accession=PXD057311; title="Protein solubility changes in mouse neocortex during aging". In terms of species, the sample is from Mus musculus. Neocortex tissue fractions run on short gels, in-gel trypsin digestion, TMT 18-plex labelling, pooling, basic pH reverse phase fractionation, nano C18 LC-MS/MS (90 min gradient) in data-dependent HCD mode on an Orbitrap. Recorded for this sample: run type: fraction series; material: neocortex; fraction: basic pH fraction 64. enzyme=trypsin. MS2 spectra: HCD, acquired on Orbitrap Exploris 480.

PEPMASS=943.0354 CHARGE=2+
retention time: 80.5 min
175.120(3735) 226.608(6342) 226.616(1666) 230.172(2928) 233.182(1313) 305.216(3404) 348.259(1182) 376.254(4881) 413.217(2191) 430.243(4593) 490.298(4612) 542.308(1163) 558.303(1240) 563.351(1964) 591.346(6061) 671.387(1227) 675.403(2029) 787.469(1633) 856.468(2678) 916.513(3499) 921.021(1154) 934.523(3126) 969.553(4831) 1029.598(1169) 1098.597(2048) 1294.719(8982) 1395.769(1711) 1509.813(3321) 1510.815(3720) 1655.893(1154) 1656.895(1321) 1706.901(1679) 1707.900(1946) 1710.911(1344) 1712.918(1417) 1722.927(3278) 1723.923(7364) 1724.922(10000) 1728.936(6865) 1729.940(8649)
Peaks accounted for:
- y1 +R, 175.12
- y4 +PAS, 430.24
- y5 +Q, 558.30
- y6 +L, 671.39
- y8 +GQ, 856.47
- y9 +I, 969.55
- y10 +E, 1098.60
- y12 +PV, 1294.72
- y13 +T, 1395.77
- y14 +N, 1509.81
- b1 +[+304.2071]-A, 376.25
- b2 +N, 490.30
- b3 +T, 591.35
- b5 +PV, 787.47
- b6 +E, 916.51
- b7 +I, 1029.60
- y4-NH3, 413.22
- a1, 348.26
- a3, 563.35
- precursor-NH3++, 934.52
- cleaved tag, 305.22
- y14 13C, 1510.82
Possible identities:
  [+304.2071]-ANTPVEIGQLQPASR - 0.99
PTMs: a TMTpro tag on the N-terminus; Formula: C75[13C]7H138N22[15N]2O26; Monoisotopic mass: 1884.0390 Da; Share of listed intensity explained: 54%; Protein match: Astrotactin-2 (Astn2, Q80Z10); Residues: 373-387; Order not fixed by the main ion series: P4-V5, G8-Q9, P12-S14